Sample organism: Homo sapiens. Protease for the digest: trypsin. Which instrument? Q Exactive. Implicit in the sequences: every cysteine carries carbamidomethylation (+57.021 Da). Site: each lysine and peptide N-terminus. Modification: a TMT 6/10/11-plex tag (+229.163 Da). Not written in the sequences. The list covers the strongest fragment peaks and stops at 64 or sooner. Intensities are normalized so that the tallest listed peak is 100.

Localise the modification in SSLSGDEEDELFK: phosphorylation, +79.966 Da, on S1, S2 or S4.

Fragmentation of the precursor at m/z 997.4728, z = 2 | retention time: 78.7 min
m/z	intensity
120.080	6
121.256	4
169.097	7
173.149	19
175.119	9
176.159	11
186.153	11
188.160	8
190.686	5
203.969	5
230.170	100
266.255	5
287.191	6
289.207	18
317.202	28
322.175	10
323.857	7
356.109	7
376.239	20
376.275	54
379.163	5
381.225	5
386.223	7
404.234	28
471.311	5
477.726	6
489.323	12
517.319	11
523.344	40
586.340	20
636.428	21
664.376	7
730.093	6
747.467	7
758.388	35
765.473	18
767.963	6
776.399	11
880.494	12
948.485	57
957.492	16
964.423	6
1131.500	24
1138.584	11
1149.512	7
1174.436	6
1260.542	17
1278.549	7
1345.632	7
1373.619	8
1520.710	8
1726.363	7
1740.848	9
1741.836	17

S4 is the site: SSLS(ph)GDEEDELFK. Evidence: b2 at 404.234 and b3 at 517.319. Fits S4. Does not fit S2. The fragment evidence, b1 at 317.202, b2 at 404.234 and b3 at 517.319, agrees with S4 but not with S1.

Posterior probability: 99%
Fragment annotation: 120.080: immonium F, 230.170: whole tag, 289.207: a1, 317.202: b1, 376.239: a2, 376.275: y1, 386.223: b2-H2O, 404.234: b2, 489.323: a3, 517.319: b3, 523.344: y2, 586.340: b4-H3PO4, 636.428: y3, 747.467: y4-H2O, 758.388: b6-H3PO4, 765.473: y4, 880.494: y5, 948.485: p-H3PO4++, 1131.500: b9-H3PO4, 1138.584: y7, 1260.542: b10-H3PO4, 1373.619: b11-H3PO4